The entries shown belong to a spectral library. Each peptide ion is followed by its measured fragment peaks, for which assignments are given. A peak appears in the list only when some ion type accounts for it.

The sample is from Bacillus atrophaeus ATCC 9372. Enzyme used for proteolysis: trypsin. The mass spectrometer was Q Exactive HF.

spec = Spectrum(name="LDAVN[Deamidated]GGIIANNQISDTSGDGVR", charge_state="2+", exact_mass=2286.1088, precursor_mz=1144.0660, m_z=[175.118, 229.117, 286.138, 300.154, 331.207, 343.160, 503.258, 590.285, 628.289, 691.331, 713.384, 741.373, 806.358, 854.455, 893.392, 1006.469, 1134.534, 1135.552, 1362.620, 1433.658, 1546.757, 1773.867, 1871.858, 1888.893], i=[10, 20, 11, 60, 58, 23, 15, 20, 13, 37, 14, 11, 19, 11, 90, 42, 21, 10, 45, 100, 54, 12, 10, 38], ion=["y1", "b2", "int(DAV)", "b3", "y3", "int(AVN[Deamidated]G)", "y5", "y6", "b7", "y7", "a8", "b8", "y8", "b9", "y9", "y10", "y11", "prec-NH3^2", "y13", "y14", "y15", "y18", "y19-NH3", "y19"])
Chance of being right: 0.90

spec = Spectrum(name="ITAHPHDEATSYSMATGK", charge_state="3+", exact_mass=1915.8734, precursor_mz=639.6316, m_z=[136.075, 147.113, 235.119, 376.218, 451.210, 576.279, 594.292, 705.819, 738.822, 747.829, 748.331, 757.348, 844.387, 945.439], i=[61, 77, 50, 67, 78, 47, 74, 43, 50, 79, 92, 53, 95, 100], ion=["imm(Y)", "y1", "int(HP)", "y4", "b8^2", "y6-H2O", "y6", "b13^2", "y14-H2O^2", "y14^2", "y14^2 13C", "y7", "y8", "y9"])
Chance of being right: 0.99